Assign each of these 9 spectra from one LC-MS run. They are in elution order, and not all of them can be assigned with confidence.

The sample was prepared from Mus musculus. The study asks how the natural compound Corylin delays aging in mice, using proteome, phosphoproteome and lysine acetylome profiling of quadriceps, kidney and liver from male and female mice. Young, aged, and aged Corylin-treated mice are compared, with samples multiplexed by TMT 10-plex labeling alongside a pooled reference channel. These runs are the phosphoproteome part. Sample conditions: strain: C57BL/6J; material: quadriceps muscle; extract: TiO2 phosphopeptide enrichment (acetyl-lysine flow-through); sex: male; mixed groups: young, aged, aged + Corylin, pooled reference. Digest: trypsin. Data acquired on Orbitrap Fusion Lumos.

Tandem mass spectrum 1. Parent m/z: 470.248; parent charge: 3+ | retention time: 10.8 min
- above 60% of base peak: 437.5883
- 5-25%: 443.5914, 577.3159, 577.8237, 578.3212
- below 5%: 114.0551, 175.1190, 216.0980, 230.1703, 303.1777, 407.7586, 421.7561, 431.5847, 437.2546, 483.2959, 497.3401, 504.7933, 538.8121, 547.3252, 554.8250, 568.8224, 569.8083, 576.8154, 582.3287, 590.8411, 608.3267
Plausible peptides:
#1 (+42.01)-ASQK(+229.16)RPS(+79.97)QR | 90%
#2 (+42.01)-AS(+79.97)QK(+229.16)RPSQR | 5%
The peaks do not settle the modification site.
PTMs: acetylation on the N-terminus, a TMT 6/10/11-plex tag on K4 and phosphorylation on S7
Theoretical neutral mass: 1407.7187 Da
Share of listed intensity explained: 67%
Bonds covered: 4 of 8
Peak labels, assuming the first: 114.0551 is b1, 175.1190 is y1, 216.0980 is int SQ, 230.1703 is whole tag, 303.1777 is y2, 421.7561 is b5(2+), 437.5883 is parent-H3PO4(3+), 504.7933 is b7-H3PO4(2+), 568.8224 is b8-H3PO4(2+)

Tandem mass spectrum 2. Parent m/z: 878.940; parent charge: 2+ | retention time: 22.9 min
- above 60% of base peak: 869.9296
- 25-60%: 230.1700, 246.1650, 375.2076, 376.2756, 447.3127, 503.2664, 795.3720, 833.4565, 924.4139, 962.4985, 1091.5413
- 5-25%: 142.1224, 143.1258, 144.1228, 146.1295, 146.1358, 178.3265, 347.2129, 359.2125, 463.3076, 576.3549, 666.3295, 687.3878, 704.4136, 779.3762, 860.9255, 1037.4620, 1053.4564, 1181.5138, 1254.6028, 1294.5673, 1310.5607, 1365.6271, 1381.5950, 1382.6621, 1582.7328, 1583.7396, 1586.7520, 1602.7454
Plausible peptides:
#1 (+229.16)-EQYEEEQESK(+229.16) | 99%
PTMs: a TMT 6/10/11-plex tag on the N-terminus and a TMT 6/10/11-plex tag on K10
Theoretical neutral mass: 1755.8569 Da
Share of listed intensity explained: 28%
Bonds covered: 5 of 9
Peak labels: 230.1700 is whole tag, 359.2125 is b1, 376.2756 is y1, 463.3076 is y2, 779.3762 is b4, 869.9296 is parent-H2O(2+), 1037.4620 is b6, 1294.5673 is b8, 1381.5950 is b9

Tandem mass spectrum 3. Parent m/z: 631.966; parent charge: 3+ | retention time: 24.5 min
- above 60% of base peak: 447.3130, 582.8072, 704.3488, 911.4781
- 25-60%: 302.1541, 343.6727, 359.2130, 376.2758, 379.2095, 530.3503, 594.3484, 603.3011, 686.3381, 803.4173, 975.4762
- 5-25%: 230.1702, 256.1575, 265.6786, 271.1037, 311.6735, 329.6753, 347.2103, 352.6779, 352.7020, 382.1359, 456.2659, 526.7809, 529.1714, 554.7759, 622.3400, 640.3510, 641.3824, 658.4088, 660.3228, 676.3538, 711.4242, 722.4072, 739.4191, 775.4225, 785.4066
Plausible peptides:
#1 (+229.16)-EPM(+15.99)TVSS(+79.97)DQM(+15.99)AK(+229.16) | 50%
#2 (+229.16)-EPM(+15.99)TVS(+79.97)SDQM(+15.99)AK(+229.16) | 45%
The peaks do not settle the modification site.
Peak labels, assuming the first: 230.1702 is whole tag, 359.2130 is b1, 376.2758 is y1, 447.3130 is y2, 456.2659 is b2, 530.3503 is y3-CH4SO, 594.3484 is y3, 603.3011 is b3, 640.3510 is b4-CH4SO, 658.4088 is y4-CH4SO, 676.3538 is a4, 686.3381 is b4-H2O, 704.3488 is b4, 722.4072 is y4, 739.4191 is b5-CH4SO, 775.4225 is a5, 785.4066 is b5-H2O, 803.4173 is b5

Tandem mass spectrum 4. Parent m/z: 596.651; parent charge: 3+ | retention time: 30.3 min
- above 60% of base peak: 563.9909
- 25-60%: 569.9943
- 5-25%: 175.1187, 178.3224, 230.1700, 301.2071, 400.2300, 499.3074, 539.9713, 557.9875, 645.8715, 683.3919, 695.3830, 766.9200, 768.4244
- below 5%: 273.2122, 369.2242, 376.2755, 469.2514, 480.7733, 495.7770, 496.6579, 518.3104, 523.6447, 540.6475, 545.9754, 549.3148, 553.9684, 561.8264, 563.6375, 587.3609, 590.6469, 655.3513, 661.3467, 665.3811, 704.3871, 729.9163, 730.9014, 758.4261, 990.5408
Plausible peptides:
#1 (+229.16)-APTPSPVRSVS(+79.97)PAGR | 98%
PTMs: a TMT 6/10/11-plex tag on the N-terminus and phosphorylation on S11
Theoretical neutral mass: 1786.9294 Da
Share of listed intensity explained: 67%
Bonds covered: 7 of 14
Peak labels: 175.1187 is y1, 230.1700 is whole tag, 273.2122 is a1, 301.2071 is b1, 400.2300 is y4, 469.2514 is y5-H3PO4, 499.3074 is b3, 518.3104 is b8(2+), 561.8264 is b9(2+), 563.9909 is parent-H3PO4(3+), 590.6469 is parent-H2O(3+), 645.8715 is b11-H3PO4(2+), 655.3513 is y7-H3PO4, 665.3811 is b5-H2O, 683.3919 is b5, 695.3830 is y14-H3PO4(2+), 729.9163 is b13-H3PO4(2+), 758.4261 is b14-H3PO4(2+)

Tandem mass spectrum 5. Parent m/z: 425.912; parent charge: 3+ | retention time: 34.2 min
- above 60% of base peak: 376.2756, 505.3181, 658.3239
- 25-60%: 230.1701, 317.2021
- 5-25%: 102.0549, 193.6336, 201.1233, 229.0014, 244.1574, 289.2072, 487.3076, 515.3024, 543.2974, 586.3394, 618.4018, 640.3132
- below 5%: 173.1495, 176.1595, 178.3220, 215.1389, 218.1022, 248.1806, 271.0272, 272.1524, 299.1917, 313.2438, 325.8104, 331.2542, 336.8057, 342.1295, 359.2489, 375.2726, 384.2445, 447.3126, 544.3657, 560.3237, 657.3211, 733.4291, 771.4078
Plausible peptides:
#1 (+229.16)-SPEDLEK(+229.16) | 99%
PTMs: a TMT 6/10/11-plex tag on the N-terminus and a TMT 6/10/11-plex tag on K7
Theoretical neutral mass: 1274.7124 Da
Share of listed intensity explained: 85%
Bonds covered: 5 of 6
Peak labels: 102.0549 is imm E, 230.1701 is whole tag, 244.1574 is y2-H2O(2+), 289.2072 is a1, 317.2021 is b1, 342.1295 is int PED, 359.2489 is y1-NH3, 376.2756 is y1, 487.3076 is y2-H2O, 505.3181 is y2, 515.3024 is a3, 543.2974 is b3, 618.4018 is y3, 640.3132 is b4-H2O, 658.3239 is b4, 733.4291 is y4, 771.4078 is b5

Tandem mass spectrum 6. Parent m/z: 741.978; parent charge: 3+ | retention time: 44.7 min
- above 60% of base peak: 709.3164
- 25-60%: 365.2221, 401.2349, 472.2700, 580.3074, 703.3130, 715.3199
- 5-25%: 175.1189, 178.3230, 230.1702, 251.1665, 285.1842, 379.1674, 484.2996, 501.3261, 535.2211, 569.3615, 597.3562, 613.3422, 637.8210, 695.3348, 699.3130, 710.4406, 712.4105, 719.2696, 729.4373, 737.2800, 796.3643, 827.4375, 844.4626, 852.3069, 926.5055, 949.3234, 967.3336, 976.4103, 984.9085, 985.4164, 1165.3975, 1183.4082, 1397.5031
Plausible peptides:
#1 (+229.16)-C(+45.99)SS(+79.97)SDDDTDVDVEGLRR | 65%
#2 (+229.16)-C(+45.99)S(+79.97)SSDDDTDVDVEGLRR | 30%
The peaks do not settle the modification site.
Peak labels, assuming the first: 175.1189 is y1, 230.1702 is whole tag, 251.1665 is y4(2+), 365.2221 is y6(2+), 379.1674 is b1, 472.2700 is y8(2+), 484.2996 is y4-NH3, 501.3261 is y4, 535.2211 is b3-H3PO4, 580.3074 is y10(2+), 613.3422 is y5-NH3, 637.8210 is y11(2+), 695.3348 is y12(2+), 709.3164 is parent-H3PO4(3+), 712.4105 is y6-NH3, 729.4373 is y6, 737.2800 is b5-H3PO4, 796.3643 is y14(2+), 827.4375 is y7-NH3, 844.4626 is y7, 852.3069 is b6-H3PO4, 926.5055 is y8-NH3, 967.3336 is b7-H3PO4, 976.4103 is b16-H3PO4(2+), 1183.4082 is b9-H3PO4, 1397.5031 is b11-H3PO4

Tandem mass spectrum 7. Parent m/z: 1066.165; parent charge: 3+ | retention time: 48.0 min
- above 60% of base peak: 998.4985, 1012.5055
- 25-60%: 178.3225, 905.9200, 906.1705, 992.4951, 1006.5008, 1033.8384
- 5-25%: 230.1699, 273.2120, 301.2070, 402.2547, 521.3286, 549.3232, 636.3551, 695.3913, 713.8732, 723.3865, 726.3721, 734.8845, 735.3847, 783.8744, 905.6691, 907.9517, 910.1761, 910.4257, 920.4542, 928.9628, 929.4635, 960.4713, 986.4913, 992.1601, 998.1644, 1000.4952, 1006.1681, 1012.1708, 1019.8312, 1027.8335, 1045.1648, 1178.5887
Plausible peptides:
#1 (+229.16)-ATFSSM(+15.99)SGLDSVSDSGEGRGS(+79.97)PLREVSR | 50%
#2 (+229.16)-ATFSSM(+15.99)SGLDSVSDSGEGRGSPLREVS(+79.97)R | 20%
#3 (+229.16)-ATFSSM(+15.99)SGLDSVSDS(+79.97)GEGRGSPLREVSR | 20%
The peaks do not settle the modification site.
Peak labels, assuming the first: 230.1699 is whole tag, 273.2120 is a1, 301.2070 is b1, 402.2547 is b2, 521.3286 is a3, 549.3232 is b3, 636.3551 is b4, 695.3913 is a5, 723.3865 is b5, 734.8845 is y14-H3PO4(2+), 735.3847 is y14-H3PO4(2+) 13C, 783.8744 is y14(2+), 928.9628 is y18-H3PO4(2+), 929.4635 is y18-H3PO4(2+) 13C, 1178.5887 is b10-CH4SO

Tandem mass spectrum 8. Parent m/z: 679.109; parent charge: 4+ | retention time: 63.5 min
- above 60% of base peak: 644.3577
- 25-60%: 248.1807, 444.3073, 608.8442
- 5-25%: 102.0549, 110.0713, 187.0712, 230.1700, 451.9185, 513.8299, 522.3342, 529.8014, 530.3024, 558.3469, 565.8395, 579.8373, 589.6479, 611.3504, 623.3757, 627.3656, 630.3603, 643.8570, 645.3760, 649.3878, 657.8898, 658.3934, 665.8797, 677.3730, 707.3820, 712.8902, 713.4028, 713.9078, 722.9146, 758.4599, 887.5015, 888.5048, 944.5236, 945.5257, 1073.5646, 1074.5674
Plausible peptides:
#1 (+229.16)-ASLGSLEGEVEAEASS(+79.97)PK(+229.16)GK(+229.16) | 75%
#2 (+229.16)-ASLGSLEGEVEAEAS(+79.97)SPK(+229.16)GK(+229.16) | 15%
The peaks do not settle the modification site.
Peak labels, assuming the first: 102.0549 is imm E, 230.1700 is whole tag, 444.3073 is y4(2+), 522.3342 is y6-H3PO4(2+), 558.3469 is b4, 627.3656 is b5-H2O, 645.3760 is b5, 657.8898 is y9-H3PO4(2+), 658.3934 is y9-H3PO4(2+) 13C, 758.4599 is b6, 887.5015 is b7, 888.5048 is b7 13C, 944.5236 is b8, 945.5257 is b8 13C, 1073.5646 is b9, 1074.5674 is b9 13C

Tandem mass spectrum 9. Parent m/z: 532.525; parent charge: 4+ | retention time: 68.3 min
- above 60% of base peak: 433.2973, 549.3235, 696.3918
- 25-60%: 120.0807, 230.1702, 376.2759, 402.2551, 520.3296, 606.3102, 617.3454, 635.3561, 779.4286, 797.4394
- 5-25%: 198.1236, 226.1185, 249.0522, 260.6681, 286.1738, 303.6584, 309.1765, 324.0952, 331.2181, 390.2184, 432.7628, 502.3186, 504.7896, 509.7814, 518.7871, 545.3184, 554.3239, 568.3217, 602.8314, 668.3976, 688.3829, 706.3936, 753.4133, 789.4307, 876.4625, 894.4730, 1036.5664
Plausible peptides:
#1 (+229.16)-TAFFTIS(+79.97)GVSTADSGK(+229.16) | 95%
PTMs: a TMT 6/10/11-plex tag on the N-terminus, phosphorylation on S7 and a TMT 6/10/11-plex tag on K16
Theoretical neutral mass: 2126.0702 Da
Share of listed intensity explained: 78%
Bonds covered: 11 of 15
Peak labels: 120.0807 is imm F, 230.1702 is whole tag, 260.6681 is y3(2+), 309.1765 is y4-H2O(2+), 324.0952 is int S(+79.97)GV, 331.2181 is b1, 376.2759 is y1, 402.2551 is b2, 433.2973 is y2, 502.3186 is y3-H2O, 520.3296 is y3, 549.3235 is b3, 617.3454 is y4-H2O, 635.3561 is y4, 668.3976 is a4, 688.3829 is y5-H2O, 696.3918 is b4, 706.3936 is y5, 779.4286 is b5-H2O, 789.4307 is y6-H2O, 797.4394 is b5, 876.4625 is y7-H2O, 894.4730 is y7, 1036.5664 is b8-H3PO4